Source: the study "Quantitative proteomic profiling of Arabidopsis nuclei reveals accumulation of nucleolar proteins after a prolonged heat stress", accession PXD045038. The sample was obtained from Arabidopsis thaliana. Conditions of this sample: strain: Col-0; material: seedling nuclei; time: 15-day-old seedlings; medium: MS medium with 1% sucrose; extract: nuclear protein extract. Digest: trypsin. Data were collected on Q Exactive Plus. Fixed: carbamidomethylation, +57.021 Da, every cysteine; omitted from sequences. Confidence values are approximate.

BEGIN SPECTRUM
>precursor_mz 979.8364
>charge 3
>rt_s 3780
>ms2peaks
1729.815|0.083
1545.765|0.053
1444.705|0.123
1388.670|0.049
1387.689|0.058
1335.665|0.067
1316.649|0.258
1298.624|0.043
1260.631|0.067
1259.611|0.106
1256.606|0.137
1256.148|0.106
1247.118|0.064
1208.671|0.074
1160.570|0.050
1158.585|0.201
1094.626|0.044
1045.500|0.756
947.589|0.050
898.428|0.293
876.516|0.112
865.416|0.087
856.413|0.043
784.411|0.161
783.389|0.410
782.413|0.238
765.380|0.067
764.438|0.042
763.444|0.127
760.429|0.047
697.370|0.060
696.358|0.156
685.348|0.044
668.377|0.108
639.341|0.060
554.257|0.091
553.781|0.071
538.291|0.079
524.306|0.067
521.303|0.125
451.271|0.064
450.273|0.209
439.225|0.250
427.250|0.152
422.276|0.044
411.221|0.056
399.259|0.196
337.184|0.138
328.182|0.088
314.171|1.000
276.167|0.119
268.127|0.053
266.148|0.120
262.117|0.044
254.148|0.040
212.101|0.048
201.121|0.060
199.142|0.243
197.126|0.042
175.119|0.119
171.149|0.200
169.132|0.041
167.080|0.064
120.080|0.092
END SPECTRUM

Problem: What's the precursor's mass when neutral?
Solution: Multiplying (m/z − 1.00728) by 3 gives a neutral mass of 2936.487 Da.

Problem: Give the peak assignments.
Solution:
314.171  b3
1045.500  y9
783.389  y7
898.428  y8
1316.649  y12
439.225  y3
199.142  b2
450.273  int. PPAAI
1158.585  y10
171.149  a2
399.259  a4
696.358  y6
427.250  b4
337.184  int. PPAA
763.444  b8
1444.705  y14
266.148  int. PPA
175.119  y1
276.167  y2
876.516  b9
1256.148  y25^2+
1259.611  y11
120.080  imm(F)
865.416  y17^2+
1729.815  y17
538.291  y4
1208.671  b12
524.306  b5
765.380  y7-H2O
1247.118  y25-H2O^2+
201.121  int. TV
639.341  y5
1387.689  y13
1545.765  y15
212.101  int. NP
685.348  y13-H2O^2+
262.117  int. FN
1094.626  b11
856.413  y17-H2O^2+
1298.624  y12-H2O

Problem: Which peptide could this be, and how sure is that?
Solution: VVDLPPAAIAFNPSTGAGTIFDSGTVYTR [near certain]